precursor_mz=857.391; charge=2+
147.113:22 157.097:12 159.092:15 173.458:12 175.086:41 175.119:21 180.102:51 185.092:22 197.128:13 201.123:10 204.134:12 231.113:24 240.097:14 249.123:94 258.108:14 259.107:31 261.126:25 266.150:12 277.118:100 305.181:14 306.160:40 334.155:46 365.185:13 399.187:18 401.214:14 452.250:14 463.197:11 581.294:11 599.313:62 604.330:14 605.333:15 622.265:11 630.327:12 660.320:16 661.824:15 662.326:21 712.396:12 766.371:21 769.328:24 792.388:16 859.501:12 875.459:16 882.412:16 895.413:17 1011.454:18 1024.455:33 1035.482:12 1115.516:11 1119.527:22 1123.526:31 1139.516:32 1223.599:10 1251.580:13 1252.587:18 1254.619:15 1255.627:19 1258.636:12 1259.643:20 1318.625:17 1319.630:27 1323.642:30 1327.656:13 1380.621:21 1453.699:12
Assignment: FWEQVEEGQEFTGK, probability 0.99
Mods: none | Chemical formula: C78H108N18O26 | Theoretical neutral mass: 1712.7682 Da | Measured neutral mass: 1712.767 Da | Stretches of unproven order: F1-W2, G8-Q9
Ions assigned: 334.155 [b2]; 306.160 [a2]; 1024.455 [y9]; 1123.526 [y10]; 147.113 [y1]; 1380.621 [y12]; 766.371 [y7]; 1252.587 [y11 13C]; 895.413 [y8]; 159.092 [immonium W]; 305.181 [y3]; 452.250 [y4]; 1251.580 [y11]; 204.134 [y2]; 463.197 [b3]; 581.294 [y5]

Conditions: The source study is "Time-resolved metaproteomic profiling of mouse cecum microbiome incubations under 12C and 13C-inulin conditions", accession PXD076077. Protease: trypsin. Spectra were acquired by HCD fragmentation; the instrument was Orbitrap Fusion.